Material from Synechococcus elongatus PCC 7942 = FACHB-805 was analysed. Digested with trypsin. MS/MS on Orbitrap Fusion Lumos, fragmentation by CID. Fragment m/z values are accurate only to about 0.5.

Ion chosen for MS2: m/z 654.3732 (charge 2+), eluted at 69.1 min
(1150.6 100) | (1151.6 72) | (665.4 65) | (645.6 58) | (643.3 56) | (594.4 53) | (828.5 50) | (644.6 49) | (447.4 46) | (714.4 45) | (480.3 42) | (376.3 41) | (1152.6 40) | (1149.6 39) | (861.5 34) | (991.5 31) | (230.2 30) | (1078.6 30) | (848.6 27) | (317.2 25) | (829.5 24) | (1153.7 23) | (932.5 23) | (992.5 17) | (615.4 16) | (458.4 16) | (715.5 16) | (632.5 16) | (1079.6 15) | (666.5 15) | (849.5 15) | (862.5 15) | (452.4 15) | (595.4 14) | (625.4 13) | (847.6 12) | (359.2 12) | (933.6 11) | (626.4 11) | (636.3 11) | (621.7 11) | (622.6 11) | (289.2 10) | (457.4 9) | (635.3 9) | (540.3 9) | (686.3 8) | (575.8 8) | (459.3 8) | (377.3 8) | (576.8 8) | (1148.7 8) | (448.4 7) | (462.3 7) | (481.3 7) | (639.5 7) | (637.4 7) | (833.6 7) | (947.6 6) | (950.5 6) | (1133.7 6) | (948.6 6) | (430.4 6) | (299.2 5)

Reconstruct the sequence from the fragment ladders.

The 2+ precursor ion, m/z 654.3732, has neutral mass 1306.732 Da.

y ladder as read from the C-terminus, with water plus a proton (19.018) as the base:
y1 376.3: +357.3 = K(+229.16)
y2 447.4: +71.1 = A
y3 594.4: +147.0 = F
y4 665.4: +71.0 = A
y5 828.5: +163.1 = Y
y6 991.5: +163.0 = Y
Between the last y ion and the whole peptide (MH+): 316.2 = S with the terminal +229.16

b ions: N-terminus first, starting mass one proton (1.007):
b1 317.2: +316.2 = S with the terminal +229.16
b2 480.3: +163.1 = Y
b3 643.3: +163.0 = Y
b4 714.4: +71.1 = A
b5 861.5: +147.1 = F
b6 932.5: +71.0 = A
Remaining mass between the last b ion and MH+ - H2O: 357.2 = K(+229.16)

matched_peptide = [TMT6plex]-SYYAFAK[TMT6plex]; calculated_mass = 1306.733 Da.

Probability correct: 99%
What each peak is:
| m/z | ion |
|---|---|
| 665.4 | y4 |
| 645.6 | precursor-18^2 |
| 643.3 | b3 |
| 594.4 | y3 |
| 828.5 | y5 |
| 447.4 | y2 |
| 714.4 | b4 |
| 480.3 | b2 |
| 376.3 | y1 |
| 861.5 | b5 |
| 991.5 | y6 |
| 317.2 | b1 |
| 829.5 | y5 M+1 |
| 932.5 | b6 |
| 992.5 | y6 M+1 |
| 615.4 | a3 |
| 715.5 | b4 M+1 |
| 666.5 | y4 M+1 |
| 862.5 | b5 M+1 |
| 452.4 | a2 |
| 595.4 | y3 M+1 |
| 625.4 | b3-18 |
| 359.2 | y1-17 |
| 933.6 | b6 M+1 |
| 289.2 | a1 |
| 377.3 | y1 M+1 |
| 448.4 | y2 M+1 |
| 462.3 | b2-18 |
| 481.3 | b2 M+1 |
| 430.4 | y2-17 |